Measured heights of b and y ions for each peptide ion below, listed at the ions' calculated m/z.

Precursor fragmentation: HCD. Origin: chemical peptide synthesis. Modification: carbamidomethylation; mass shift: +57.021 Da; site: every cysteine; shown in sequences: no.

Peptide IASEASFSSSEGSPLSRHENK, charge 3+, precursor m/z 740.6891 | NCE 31
1018.469/100 (y19^2)
874.914/74 (y16^2)
910.432/67 (y17^2)
185.128/56 (b2)
1053.988/51 (y20^2)
757.863/43 (y14^2)
831.398/38 (y15^2)
980.527/25 (y8)
974.953/23 (y18^2)
1124.581/20 (y10)
714.347/18 (y13^2)
261.156/15 (y2)
272.160/10 (b3)
670.831/10 (y12^2)
770.390/8 (y6)
1514.719/8 (y14)
1253.623/7 (y11)
1340.655/7 (y12)
390.198/6 (y3)
527.257/6 (y4)
562.794/6 (y10^2)
1067.559/6 (y9)
147.113/5 (y1)
1427.687/5 (y13)
401.203/4 (b4)
490.767/4 (y8^2)
627.315/3 (y11^2)
683.358/3 (y5)
847.405/3 (b17^2)
880.405/3 (b9)
472.240/2 (b5)
706.341/2 (b7)
1037.477/2 (b20^2)
1661.788/2 (y15)

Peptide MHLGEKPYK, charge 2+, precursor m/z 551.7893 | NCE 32
269.107/100 (b2)
834.472/61 (y7)
486.269/45 (y8^2)
721.388/37 (y6)
407.229/36 (y3)
382.191/29 (b3)
535.324/11 (y4)
147.113/9 (y1)
971.531/6 (y8)
310.176/5 (y2)
568.255/5 (b5)
696.350/4 (b6)
956.466/3 (b8)
397.205/2 (b7^2)
439.212/2 (b4)
478.737/2 (b8^2)
664.366/2 (y5)

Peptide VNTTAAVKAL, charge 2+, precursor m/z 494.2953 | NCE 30
214.119/100 (b2)
774.472/39 (y8)
673.424/36 (y7)
315.166/32 (b3)
888.515/10 (y9)
337.216/3 (y7^2)
387.740/3 (y8^2)

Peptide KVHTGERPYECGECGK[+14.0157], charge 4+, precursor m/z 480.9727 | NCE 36
378.181/100 (y3)
564.245/70 (y5)
218.150/44 (y2)
599.304/27 (b10^2)
507.223/24 (y4)
728.303/24 (y12^2)
724.275/22 (y6)
161.128/20 (y1)
778.827/16 (y13^2)
534.783/12 (b9^2)
565.240/12 (y14^3)
365.230/9 (b3)
635.271/5 (y10^2)
699.792/4 (y11^2)
707.830/4 (b12^2)
183.118/3 (b3^2)
1113.434/3 (y9)
228.171/1 (b2)
254.115/1 (y4^2)
557.221/1 (y9^2)

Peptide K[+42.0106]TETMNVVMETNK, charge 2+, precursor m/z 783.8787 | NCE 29
1295.597/100 (y11)
934.466/76 (y8)
622.286/69 (y5)
721.355/68 (y6)
1166.554/66 (y10)
272.160/62 (b2)
1396.645/60 (y12)
1065.507/50 (y9)
491.246/43 (y4)
362.203/37 (y3)
820.423/29 (y7)
401.203/24 (b3)
261.156/21 (y2)
147.113/12 (y1)
502.251/12 (b4)
846.403/10 (b7)

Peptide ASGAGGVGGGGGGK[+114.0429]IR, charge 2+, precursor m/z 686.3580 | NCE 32
872.470/100 (y9)
815.448/26 (y8)
1085.581/22 (y12)
971.538/14 (y10)
758.427/13 (y7)
1028.560/13 (y11)
701.405/6 (y6)
216.098/5 (b3)
401.178/5 (b6)
500.246/5 (b7)
543.294/5 (y12^2)
175.119/4 (y1)
436.738/4 (y9^2)
486.273/4 (y10^2)
287.135/3 (b4)
644.384/3 (y5)
288.203/2 (y2)
408.228/2 (y8^2)
587.362/2 (y4)
607.323/2 (y14^2)
159.076/1 (b2)

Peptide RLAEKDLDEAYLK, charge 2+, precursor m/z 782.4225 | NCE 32
260.197/100 (y2)
941.505/94 (b8)
147.113/90 (y1)
713.394/75 (b6)
652.828/72 (b11^2)
1304.648/71 (b11)
571.296/56 (b10^2)
1141.585/52 (b10)
623.340/44 (y5)
423.260/43 (y3)
1070.548/42 (b9)
470.272/39 (b4)
494.297/32 (y4)
471.256/29 (b8^2)
1417.732/29 (b12)
851.451/25 (y7)
709.370/22 (b12^2)
826.478/22 (b7)
598.367/18 (b5)
341.230/14 (b3)
413.743/12 (b7^2)
535.777/10 (b9^2)
270.192/8 (b2)
738.367/8 (y6)
1094.573/8 (y9)
966.478/7 (y8)
357.201/4 (b6^2)
704.372/4 (y12^2)
1407.737/4 (y12)

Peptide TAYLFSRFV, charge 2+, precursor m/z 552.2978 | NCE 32
655.356/100 (y5)
768.440/62 (y6)
931.504/57 (y7)
173.092/28 (b2)
336.155/26 (b3)
508.288/25 (y4)
421.256/5 (y3)
1002.541/5 (y8)
265.155/3 (y2)
839.441/3 (b7)
449.239/2 (b4)

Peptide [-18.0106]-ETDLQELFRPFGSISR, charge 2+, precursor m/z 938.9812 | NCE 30
775.428/100 (y13^2)
763.410/39 (y7)
175.119/23 (y1)
590.335/23 (y10^2)
698.299/20 (b6)
1114.553/13 (b9)
441.198/12 (b4)
569.257/10 (b5)
832.941/6 (y14^2)
519.289/5 (y5)
811.383/5 (b7)
262.151/4 (y2)
654.857/4 (y11^2)
718.886/4 (y12^2)
1702.844/3 (b15)
213.087/2 (b2)
328.114/2 (b3)
375.235/2 (y3)
460.259/2 (y8^2)

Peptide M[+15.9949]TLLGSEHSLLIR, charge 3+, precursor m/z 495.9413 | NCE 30
506.283/100 (y9^2)
562.825/98 (y10^2)
619.367/42 (y11^2)
601.403/34 (y5)
249.090/19 (b2)
1011.558/19 (y9)
738.462/18 (y6)
369.735/17 (y6^2)
477.772/11 (y8^2)
514.371/11 (y4)
175.119/10 (y1)
362.174/9 (b3)
401.287/8 (y3)
669.891/8 (y12^2)
867.505/5 (y7)
288.203/4 (y2)
434.256/4 (y7^2)
954.537/4 (y8)
1124.642/4 (y10)

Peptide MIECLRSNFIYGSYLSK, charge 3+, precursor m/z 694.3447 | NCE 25
918.951/100 (y15^2)
817.409/45 (y7)
576.270/19 (b9^2)
975.493/19 (y16^2)
854.430/18 (y14^2)
245.132/15 (b2)
654.346/15 (y6)
1151.534/14 (b9)
930.493/8 (y8)
632.812/5 (b10^2)
717.872/5 (y12^2)
409.208/4 (y7^2)
502.736/4 (b8^2)
774.414/4 (y13^2)
1004.465/4 (b8)
1264.618/4 (b10)
374.174/3 (b3)
234.145/2 (y2)
597.324/2 (y5)
465.750/1 (y8^2)
714.344/1 (b11^2)

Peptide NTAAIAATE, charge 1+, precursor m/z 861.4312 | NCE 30
358.172/100 (b4)
216.098/32 (b2)
287.135/32 (b3)
471.256/22 (b5)
542.293/15 (b6)
249.108/9 (y2)
613.330/5 (b7)